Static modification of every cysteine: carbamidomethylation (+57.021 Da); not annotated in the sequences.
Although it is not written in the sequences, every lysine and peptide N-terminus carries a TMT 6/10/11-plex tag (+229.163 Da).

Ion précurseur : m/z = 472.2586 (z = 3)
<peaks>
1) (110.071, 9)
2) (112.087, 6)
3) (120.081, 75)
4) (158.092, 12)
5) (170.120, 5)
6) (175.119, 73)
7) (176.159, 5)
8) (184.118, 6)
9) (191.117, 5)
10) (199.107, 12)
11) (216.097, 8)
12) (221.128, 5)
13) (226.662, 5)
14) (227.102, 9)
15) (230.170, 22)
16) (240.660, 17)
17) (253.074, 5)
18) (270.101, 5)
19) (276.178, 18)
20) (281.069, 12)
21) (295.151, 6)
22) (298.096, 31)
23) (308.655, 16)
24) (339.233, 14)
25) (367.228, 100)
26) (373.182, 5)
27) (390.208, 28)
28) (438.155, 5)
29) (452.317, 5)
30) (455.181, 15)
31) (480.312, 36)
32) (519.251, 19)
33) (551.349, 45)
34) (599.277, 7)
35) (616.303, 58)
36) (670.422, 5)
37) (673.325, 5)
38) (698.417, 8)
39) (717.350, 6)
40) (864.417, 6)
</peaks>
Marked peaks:
| m/z | ion |
|---|---|
| 175.12 | y1 |
| 390.21 | y3 |
| 519.25 | y4 |
| 616.30 | y5 |
| 308.66 | y5(2+) |
| 717.35 | y6 |
| 864.42 | y7 |
| 367.23 | b1 |
| 184.12 | b1(2+) |
| 480.31 | b2 |
| 240.66 | b2(2+) |
| 551.35 | b3 |
| 276.18 | b3(2+) |
| 698.42 | b4 |
| 158.09 | y1-17 |
| 373.18 | y3-17 |
| 599.28 | y5-17 |
| 339.23 | a1 |
| 452.32 | a2 |
| 670.42 | a4 |
| 199.11 | internal TP |
| 216.10 | internal SQ |
| 227.10 | internal PE |
| 110.07 | H immonium |
| 112.09 | R-17 immonium |
| 120.08 | F immonium |
| 230.17 | tag ion |
Rank 1: HIAFTPESQR
Probability correct: 99%
Alternatives: none found
Error: -2.0 ppm
Intensity explained: 85%
Bonds covered: 8 of 9
Protein match: Serine/threonine-protein phosphatase 6 regulatory subunit 3 (Ppp6r3, Q922D4)
Position in protein: 598-607

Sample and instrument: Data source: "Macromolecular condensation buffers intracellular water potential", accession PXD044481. The sample comes from Mus musculus. Sample details: material: primary lung fibroblasts; tmt channels: control, hypoosmotic, hyperosmotic, low temperature, high temperature (duplicates) mixed in one run. The digestion used trypsin. These are HCD spectra acquired on Q Exactive.